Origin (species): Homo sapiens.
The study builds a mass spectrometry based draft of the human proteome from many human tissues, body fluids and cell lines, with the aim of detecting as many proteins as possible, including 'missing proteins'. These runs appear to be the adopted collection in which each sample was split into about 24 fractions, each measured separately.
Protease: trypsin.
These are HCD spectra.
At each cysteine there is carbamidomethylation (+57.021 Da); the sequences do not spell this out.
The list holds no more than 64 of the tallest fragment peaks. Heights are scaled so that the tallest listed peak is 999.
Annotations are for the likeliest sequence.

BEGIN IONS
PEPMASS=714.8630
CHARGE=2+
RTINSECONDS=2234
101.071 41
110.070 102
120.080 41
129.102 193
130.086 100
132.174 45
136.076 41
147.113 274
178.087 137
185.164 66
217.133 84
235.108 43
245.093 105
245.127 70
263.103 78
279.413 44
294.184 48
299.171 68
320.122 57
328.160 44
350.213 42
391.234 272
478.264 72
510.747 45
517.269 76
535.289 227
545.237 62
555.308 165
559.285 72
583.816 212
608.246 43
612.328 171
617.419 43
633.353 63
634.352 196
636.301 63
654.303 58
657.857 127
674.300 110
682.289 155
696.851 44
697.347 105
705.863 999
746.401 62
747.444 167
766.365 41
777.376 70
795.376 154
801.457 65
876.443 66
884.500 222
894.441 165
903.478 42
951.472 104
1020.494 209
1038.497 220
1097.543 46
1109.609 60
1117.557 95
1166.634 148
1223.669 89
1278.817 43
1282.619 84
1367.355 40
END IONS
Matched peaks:
  147.113 y1+ +K
  294.184 y2+ +F
  391.234 y3+ +P
  478.264 y4+ +S
  535.289 y5+ +G
  634.352 y6+ +V
  747.444 y7+ +I
  884.500 y8+ +H
  1109.609 y10+ +PQ
  555.308 y10++
  1166.634 y11+ +G
  583.816 y11++
  1223.669 y12+ +G
  612.328 y12++
  263.103 b2+ +[+42.0106]-YG
  320.122 b3+ +G
  545.237 b5+ +PQ
  682.289 b6+ +H
  795.376 b7+ +I
  894.441 b8+ +V
  951.472 b9+ +G
  1038.497 b10+ +S
  1282.619 b12+ +PF
  129.102 y1-H2O+
  130.086 y1-NH3+
  517.269 y5-H2O+
  245.093 b2-H2O+
  777.376 b7-H2O+
  876.443 b8-H2O+
  1020.494 b10-H2O+
  510.747 b10-H2O++
  1117.557 b11-H2O+
  559.285 b11-H2O++
  178.087 a1+
  235.108 a2+
  654.303 a6+
  705.863 parent-H2O++
  217.133 internal PF-CO
  245.127 internal PF
  101.071 immonium Q
  110.070 immonium H
  120.080 immonium F
  136.076 immonium Y
Proposed peptides:
- [+42.0106]-YGGPQHIVGSPFK (99%)
Theoretical neutral mass: 1427.7197 Da
Precursor mass error: -5.8 ppm
Source protein: Filamin-C (FLNC, Q14315)
Order taken from the database: P4-Q5